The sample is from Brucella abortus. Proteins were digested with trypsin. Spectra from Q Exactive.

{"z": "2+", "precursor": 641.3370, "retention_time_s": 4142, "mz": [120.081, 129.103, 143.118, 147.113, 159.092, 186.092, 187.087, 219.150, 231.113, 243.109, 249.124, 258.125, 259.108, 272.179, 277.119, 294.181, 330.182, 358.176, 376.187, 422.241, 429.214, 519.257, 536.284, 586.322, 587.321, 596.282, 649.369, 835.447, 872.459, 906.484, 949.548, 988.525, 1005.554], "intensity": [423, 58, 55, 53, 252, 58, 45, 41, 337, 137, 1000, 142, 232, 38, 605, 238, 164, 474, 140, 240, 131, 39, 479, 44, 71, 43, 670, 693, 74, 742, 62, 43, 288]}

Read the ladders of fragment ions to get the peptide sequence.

Neutral mass 1280.659 Da (precursor m/z 641.3370, 2+).

Take water plus a proton (19.018) as the start and read the y series from the C-terminus:
y1 147.113: +128.095 = K
y2 294.181: +147.068 = F
y ion 422.241: +128.060 = a gap that fits Q, or A + G (order open)
y ion 536.284: +114.043 = N
y ion 649.369: +113.085 = L/I
y ion 835.447: +186.078 = W
y ion 906.484: +71.037 = A
y ion 1005.554: +99.070 = V
From: last y ion; to: whole peptide (MH+); difference: 276.11 = a gap that fits E + F (order open)

The b-ion series, read from the N-terminus, with a start of 1.007 (one proton):
b2 277.119: +276.112 = a gap that fits E + F (order open)
b3 376.187: +99.068 = V

What the steps support is [276.112 Da]VAWLN[128.060 Da]FK; they leave the rest open. Each L may be isoleucine.

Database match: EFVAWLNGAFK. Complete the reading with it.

276.112: EF, 276.111 by calculation
128.060: GA, 128.059 by calculation
Peptide mass: 1280.655 Da (calculated).

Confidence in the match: 0.99
Peak labels:
mz,ion
120.081,imm(F)
129.103,y1-H2O
147.113,y1
159.092,imm(W)
243.109,internal-NGA
249.124,a2
258.125,internal-AW
259.108,b2-H2O
277.119,b2
294.181,y2
358.176,b3-H2O
376.187,b3
422.241,y4
429.214,b4-H2O
519.257,y5-NH3
536.284,y5
649.369,y6
835.447,y7
906.484,y8
988.525,y9-NH3
1005.554,y9